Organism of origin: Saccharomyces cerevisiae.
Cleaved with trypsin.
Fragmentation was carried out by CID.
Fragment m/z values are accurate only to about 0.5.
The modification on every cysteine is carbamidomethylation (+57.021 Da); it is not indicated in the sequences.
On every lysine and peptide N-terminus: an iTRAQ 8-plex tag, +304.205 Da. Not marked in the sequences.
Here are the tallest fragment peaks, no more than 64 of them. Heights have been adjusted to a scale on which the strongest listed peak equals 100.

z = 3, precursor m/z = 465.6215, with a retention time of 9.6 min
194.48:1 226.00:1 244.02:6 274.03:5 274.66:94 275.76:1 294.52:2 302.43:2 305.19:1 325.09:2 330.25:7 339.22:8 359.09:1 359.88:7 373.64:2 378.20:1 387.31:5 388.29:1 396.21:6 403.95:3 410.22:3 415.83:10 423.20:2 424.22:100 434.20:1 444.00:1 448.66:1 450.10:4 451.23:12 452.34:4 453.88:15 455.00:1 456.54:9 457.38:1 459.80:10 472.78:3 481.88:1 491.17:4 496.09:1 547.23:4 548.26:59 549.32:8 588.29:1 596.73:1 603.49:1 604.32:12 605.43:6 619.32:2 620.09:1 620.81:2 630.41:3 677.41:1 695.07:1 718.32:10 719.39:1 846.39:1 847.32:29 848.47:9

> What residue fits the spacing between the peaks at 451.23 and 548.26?
Delta = 97.03; match: proline (P) (residue mass 97.05).

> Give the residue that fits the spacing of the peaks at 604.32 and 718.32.
It works out to 114.00, which fits asparagine (N) (residue mass 114.04).

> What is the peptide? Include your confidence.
{"VSINEPK": "99%"}

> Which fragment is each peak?
y2++ 274.66, y3++ 339.22, b4++ 359.88, y4-H2O++ 387.31, y4++ 396.21, b5++ 424.22, y1 451.23, y1 iso1 452.34, prec-H2O+++ 459.80, b6++ 472.78, b2 491.17, y2 548.26, y2 iso1 549.32, b3 604.32, b3 iso1 605.43, b4 718.32, b4 iso1 719.39, b5 847.32, b5 iso1 848.47